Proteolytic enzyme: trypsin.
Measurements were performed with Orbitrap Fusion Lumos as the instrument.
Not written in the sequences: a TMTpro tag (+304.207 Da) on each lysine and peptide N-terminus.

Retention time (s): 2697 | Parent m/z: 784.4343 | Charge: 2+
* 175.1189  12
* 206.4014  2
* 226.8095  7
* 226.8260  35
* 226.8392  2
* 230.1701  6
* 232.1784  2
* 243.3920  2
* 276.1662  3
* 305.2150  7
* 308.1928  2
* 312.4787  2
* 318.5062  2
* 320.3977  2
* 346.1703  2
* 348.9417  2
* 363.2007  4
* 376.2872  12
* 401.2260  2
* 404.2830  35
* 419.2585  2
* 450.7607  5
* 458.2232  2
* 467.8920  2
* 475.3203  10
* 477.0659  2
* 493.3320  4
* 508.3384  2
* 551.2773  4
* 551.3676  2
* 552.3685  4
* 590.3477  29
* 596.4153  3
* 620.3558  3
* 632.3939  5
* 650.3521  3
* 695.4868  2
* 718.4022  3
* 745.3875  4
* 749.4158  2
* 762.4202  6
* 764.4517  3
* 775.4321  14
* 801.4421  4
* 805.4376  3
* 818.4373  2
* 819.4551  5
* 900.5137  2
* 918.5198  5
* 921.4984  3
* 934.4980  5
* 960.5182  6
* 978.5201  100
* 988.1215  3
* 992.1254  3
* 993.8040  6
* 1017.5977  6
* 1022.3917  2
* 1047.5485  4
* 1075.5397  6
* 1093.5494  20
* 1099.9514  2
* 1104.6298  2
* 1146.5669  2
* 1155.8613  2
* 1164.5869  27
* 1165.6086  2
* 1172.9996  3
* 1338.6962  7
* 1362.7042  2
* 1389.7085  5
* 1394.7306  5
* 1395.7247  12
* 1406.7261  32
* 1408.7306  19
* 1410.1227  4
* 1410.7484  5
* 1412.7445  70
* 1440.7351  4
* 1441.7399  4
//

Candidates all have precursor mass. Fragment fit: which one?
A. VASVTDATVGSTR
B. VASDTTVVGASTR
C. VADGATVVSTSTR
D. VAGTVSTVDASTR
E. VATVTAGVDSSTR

The answer is C, VADGATVVSTSTR. Tally of matched b and y ions: 7 for A, 7 for B, 18 for C, 7 for D and 7 for E.

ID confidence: confident
Fragment matches: y1 (175.1189); y2 (276.1662); whole tag (305.2150); y3-17 (346.1703); y3 (363.2007); a1 (376.2872); b1 (404.2830); b2 (475.3203); y5 (551.2773); b3 (590.3477); y6 (650.3521); b5 (718.4022); y7 (749.4158); p-18^2+ (775.4321); b6-18 (801.4421); b6 (819.4551); b7-18 (900.5137); b7 (918.5198); y9 (921.4984); y10-18 (960.5182); y10 (978.5201); b8 (1017.5977); y11-18 (1075.5397); y11 (1093.5494); b9 (1104.6298); y12-18 (1146.5669); y12 (1164.5869)